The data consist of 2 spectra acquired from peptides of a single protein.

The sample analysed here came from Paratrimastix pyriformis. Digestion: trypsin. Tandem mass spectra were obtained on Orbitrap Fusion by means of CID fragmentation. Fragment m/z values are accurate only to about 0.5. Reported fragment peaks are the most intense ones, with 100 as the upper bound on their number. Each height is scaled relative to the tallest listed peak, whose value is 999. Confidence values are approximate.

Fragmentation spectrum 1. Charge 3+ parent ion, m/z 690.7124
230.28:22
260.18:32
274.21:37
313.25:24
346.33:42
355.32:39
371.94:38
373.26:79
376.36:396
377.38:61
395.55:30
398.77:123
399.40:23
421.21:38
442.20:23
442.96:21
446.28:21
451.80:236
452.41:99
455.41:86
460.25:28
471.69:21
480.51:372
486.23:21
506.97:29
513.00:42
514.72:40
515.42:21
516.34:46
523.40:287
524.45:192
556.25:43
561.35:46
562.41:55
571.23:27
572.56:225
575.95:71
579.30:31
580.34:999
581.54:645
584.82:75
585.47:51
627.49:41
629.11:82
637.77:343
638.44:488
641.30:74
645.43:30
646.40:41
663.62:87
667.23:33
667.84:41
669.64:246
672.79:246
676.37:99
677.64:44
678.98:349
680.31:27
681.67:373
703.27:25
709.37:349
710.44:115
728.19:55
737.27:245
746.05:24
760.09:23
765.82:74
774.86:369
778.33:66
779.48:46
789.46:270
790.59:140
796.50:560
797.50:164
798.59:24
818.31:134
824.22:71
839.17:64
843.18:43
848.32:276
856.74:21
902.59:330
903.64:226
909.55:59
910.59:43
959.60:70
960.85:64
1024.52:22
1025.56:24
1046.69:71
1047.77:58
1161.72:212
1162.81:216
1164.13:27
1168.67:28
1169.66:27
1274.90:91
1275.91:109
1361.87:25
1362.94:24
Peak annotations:
y1	376.36
y1 isotope	377.38
y5^2+	398.77
b6^2+	451.80
y6^2+	455.41
b7^2+	480.51
y7^2+	513.00
y2	523.40
b3	561.35
y3-18	562.41
b9-18^2+	572.56
y3	580.34
y9^2+	584.82
b10-18^2+	629.11
b10^2+	637.77
b4	676.37
b11^2+	681.67
y4	709.37
y4 isotope	710.44
b12^2+	746.05
b13^2+	774.86
b5	789.46
b5 isotope	790.59
y5	796.50
y5 isotope	797.50
b14^2+	848.32
b6	902.59
b6 isotope	903.64
y6	909.55
y6 isotope	910.59
b7	959.60
y7	1024.52
b8	1046.69
b8 isotope	1047.77
b9	1161.72
y9	1168.67
b10	1274.90
b11	1361.87
b11 isotope	1362.94
Sequences that fit: {"(+229.16)-AFLDLLGSDLSEGM(+15.99)K(+229.16)": "99%"}

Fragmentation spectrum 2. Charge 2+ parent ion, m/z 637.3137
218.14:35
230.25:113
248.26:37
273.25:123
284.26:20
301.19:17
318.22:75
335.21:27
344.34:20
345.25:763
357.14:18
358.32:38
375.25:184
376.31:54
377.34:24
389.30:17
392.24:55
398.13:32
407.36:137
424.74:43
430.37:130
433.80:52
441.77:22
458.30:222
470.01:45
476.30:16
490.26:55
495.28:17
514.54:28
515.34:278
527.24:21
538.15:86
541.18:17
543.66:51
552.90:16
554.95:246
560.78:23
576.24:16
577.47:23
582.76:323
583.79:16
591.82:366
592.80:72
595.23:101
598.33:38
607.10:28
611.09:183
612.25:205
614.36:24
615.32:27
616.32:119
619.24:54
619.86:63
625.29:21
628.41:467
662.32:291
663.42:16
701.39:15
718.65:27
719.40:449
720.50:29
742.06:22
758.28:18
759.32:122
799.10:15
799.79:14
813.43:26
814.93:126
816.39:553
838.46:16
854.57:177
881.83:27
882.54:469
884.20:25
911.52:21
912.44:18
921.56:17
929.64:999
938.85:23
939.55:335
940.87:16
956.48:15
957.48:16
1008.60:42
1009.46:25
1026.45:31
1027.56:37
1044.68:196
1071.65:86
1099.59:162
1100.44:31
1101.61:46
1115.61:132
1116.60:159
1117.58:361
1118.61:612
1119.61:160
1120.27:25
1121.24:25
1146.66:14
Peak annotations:
y2-17	318.22
y2	335.21
b1	345.25
y3-17	375.25
y3-17 isotope	376.31
y3	392.24
a2	430.37
b2	458.30
b3	515.34
y4-17	538.15
y5-17	595.23
y5	612.25
parent-18^2+	628.41
b4	662.32
b4 isotope	663.42
b5	719.40
b5 isotope	720.50
y6	759.32
y7	816.39
b6	882.54
y8	929.64
b7	939.55
b8	1099.59
b8 isotope	1100.44
Sequences that fit: {"(+229.16)-DLGFGYGC(+57.02)R": "99%"}

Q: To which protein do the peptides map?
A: phosphoenolpyruvate carboxykinase (GTP) (PAPYR_1883, A0ABQ8UUK3).

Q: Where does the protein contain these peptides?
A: DLGFGYGCR (136-144), AFLDLLGSDLSEGMK (684-698).

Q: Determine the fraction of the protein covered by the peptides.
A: 24 of 732 residues; coverage 3%.